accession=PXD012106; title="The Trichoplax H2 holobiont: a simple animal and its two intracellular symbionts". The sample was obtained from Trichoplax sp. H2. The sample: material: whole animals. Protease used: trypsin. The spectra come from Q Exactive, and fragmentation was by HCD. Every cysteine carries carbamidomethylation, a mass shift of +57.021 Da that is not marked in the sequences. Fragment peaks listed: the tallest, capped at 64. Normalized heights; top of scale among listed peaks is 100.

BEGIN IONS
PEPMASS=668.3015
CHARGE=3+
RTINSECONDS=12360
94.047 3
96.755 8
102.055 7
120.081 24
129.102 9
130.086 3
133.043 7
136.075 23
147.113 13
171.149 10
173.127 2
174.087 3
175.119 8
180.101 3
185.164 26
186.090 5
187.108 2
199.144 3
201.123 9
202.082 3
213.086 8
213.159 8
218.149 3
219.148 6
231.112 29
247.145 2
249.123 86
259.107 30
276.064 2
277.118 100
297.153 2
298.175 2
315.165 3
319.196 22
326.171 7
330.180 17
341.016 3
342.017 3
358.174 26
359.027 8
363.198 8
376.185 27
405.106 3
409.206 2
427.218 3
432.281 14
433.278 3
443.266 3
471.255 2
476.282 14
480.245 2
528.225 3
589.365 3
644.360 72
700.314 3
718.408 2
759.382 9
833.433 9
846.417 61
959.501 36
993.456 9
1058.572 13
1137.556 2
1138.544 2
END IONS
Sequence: NSIGTDCYVCDEIITSR, very likely
Calculated monoisotopic mass: 2001.8772 Da
Intensity explained: 12%
Backbone bonds with an ion: 9 of 16
Peak identities:
  175.119 y1
  363.198 y3
  476.282 y4
  589.365 y5
  718.408 y6
  833.433 y7
  993.456 y8
  202.082 b2
  315.165 b3
  297.153 b3-H2O
  174.087 a2
  102.055 imm(E)
  133.043 imm(C(cam))
  136.075 imm(Y)
Probably co-isolated: EFVISDPDITAK/2 at m/z 667.85, with y1 147.113, y2 218.149, b2 277.118, y3 319.196, b3 376.185, y4 432.281, y6 644.360, y7 759.382, y8 846.417, y9 959.501, y10 1058.572